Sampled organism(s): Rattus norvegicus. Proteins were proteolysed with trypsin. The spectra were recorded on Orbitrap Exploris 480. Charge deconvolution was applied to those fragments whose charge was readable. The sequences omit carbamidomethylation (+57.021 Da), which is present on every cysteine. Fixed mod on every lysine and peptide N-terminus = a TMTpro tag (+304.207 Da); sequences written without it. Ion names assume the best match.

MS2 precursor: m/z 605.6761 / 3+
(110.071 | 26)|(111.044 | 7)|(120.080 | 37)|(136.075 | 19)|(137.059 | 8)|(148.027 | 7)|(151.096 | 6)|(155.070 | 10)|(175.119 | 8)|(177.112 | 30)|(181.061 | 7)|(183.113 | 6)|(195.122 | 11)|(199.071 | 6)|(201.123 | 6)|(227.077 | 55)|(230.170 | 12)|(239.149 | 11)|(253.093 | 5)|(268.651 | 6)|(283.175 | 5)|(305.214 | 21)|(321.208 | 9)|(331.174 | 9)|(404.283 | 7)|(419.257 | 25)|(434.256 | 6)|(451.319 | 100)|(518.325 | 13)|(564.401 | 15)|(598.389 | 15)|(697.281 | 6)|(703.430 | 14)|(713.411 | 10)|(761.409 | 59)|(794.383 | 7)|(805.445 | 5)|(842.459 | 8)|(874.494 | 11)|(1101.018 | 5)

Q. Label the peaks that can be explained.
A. 120.08: immonium F; 305.21: tag ion; 419.26: b1; 451.32: y1; 518.33: b2; 598.39: y2; 713.41: y3; 761.41: b4; 842.46: y4; 874.49: b5

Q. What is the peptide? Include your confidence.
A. NVQDLVEDFK
Probability: 99%

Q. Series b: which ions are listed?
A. b1, b2, b4 and b5.

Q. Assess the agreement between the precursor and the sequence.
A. That is an error of -0.4 ppm, since the calculated m/z is 605.6763.